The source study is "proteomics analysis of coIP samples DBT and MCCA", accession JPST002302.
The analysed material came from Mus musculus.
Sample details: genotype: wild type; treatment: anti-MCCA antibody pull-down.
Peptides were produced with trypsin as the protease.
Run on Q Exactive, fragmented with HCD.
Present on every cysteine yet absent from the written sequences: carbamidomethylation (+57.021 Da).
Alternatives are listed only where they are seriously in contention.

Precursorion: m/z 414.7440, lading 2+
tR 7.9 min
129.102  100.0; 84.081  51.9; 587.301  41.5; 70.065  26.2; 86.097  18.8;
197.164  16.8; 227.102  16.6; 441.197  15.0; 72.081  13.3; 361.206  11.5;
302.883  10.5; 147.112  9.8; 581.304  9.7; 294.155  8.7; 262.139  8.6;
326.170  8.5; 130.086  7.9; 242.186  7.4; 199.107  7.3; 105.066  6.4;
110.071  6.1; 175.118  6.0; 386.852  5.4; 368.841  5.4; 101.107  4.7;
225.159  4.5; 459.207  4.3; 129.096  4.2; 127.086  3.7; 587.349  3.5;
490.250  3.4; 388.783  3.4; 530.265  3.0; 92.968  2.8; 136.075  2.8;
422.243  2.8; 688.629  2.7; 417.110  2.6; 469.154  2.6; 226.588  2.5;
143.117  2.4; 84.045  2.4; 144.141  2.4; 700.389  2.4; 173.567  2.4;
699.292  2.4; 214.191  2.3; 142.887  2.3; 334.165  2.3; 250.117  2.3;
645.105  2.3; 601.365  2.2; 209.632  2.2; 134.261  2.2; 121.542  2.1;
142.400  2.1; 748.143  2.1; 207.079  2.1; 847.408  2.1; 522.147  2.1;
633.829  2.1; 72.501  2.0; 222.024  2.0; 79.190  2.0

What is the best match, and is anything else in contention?
KIPEVDK
Reliability: very strong
Also possible: -

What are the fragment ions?
mz,ion
70.065,immonium P
72.081,immonium V
84.045,immonium E-H2O
84.081,immonium K-NH3
86.097,immonium L/I
101.107,a1
129.102,y1-H2O
130.086,y1-NH3
147.112,y1
214.191,a2
225.159,b2-NH3
242.186,b2
262.139,y2
294.155,y5²⁺
326.170,int. PEV
361.206,y3
441.197,int. PEVD
490.250,y4
587.301,y5
700.389,y6

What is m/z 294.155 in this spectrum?
Peak at m/z 294.155, assigned y5²⁺: the last 5 residues (PEVDK), charge 2+.

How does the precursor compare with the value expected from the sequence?
Taking 414.7449 as the calculated m/z, the error equals -2.2 ppm.